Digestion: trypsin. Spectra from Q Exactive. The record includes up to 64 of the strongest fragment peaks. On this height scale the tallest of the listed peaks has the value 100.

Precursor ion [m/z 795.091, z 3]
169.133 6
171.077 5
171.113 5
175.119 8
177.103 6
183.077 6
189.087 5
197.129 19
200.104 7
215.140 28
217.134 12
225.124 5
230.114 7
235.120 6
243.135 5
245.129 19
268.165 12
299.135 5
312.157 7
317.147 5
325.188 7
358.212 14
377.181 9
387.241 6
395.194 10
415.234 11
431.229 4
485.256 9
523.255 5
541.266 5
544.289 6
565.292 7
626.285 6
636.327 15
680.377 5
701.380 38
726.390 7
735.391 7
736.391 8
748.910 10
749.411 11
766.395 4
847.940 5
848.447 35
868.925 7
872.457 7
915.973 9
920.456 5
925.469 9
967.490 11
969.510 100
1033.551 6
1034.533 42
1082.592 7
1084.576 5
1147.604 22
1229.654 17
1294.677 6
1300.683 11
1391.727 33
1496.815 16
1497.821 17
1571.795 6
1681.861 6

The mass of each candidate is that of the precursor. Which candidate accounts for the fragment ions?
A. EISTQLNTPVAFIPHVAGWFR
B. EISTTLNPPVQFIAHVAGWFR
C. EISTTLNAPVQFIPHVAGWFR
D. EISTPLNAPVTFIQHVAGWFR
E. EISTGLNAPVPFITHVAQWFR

Answer: A
How many b and y ions does each candidate match? 13 for A, 6 for B, 10 for C, 6 for D and 4 for E.

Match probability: 99%
Fragment assignments:
mz,ion
175.119,y1
215.140,a2
225.124,b2-18
243.135,b2
268.165,PVA internal
299.135,STQ-18 internal
312.157,b3-18
317.147,STQ internal
358.212,FIP internal
415.234,PVAF internal
485.256,y8^2
541.266,b5-18
565.292,y4
636.327,y5
735.391,y6
748.910,y13^2
749.411,y13^2 M+1
847.940,y15-17^2
872.457,y7
967.490,b9-17
969.510,y8
1082.592,y9
1229.654,y10
1300.683,y11
1496.815,y13
1497.821,y13 M+1